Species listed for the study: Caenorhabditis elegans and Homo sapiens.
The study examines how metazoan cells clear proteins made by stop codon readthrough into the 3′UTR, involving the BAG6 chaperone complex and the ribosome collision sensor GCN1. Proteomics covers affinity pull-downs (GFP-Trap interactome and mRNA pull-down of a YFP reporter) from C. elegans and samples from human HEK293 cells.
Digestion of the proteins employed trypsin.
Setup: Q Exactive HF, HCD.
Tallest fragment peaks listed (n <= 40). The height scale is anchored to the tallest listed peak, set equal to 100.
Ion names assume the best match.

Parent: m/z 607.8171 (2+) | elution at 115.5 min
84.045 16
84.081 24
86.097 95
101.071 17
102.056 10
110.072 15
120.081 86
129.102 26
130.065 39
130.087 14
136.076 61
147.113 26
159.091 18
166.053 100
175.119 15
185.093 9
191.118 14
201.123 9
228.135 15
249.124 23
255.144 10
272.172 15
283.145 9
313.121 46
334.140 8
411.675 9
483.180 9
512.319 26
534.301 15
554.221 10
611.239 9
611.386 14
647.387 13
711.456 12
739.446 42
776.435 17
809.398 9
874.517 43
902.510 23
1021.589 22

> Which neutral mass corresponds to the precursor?
1213.620 Da, from (m/z − 1.00728) × 2.

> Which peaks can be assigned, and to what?
166.053 → y1
86.097 → imm(L/I)
120.081 → imm(F)
136.076 → imm(Y)
313.121 → y2
874.517 → a7
739.446 → b6
512.319 → b4
902.510 → b7
249.124 → y2-64
101.071 → imm(Q)
84.045 → imm(E-18)
228.135 → int. VQ
611.386 → b5
711.456 → a6
102.056 → imm(E)

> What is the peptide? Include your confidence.
RLLEVQYFM[+15.9949], probability 0.99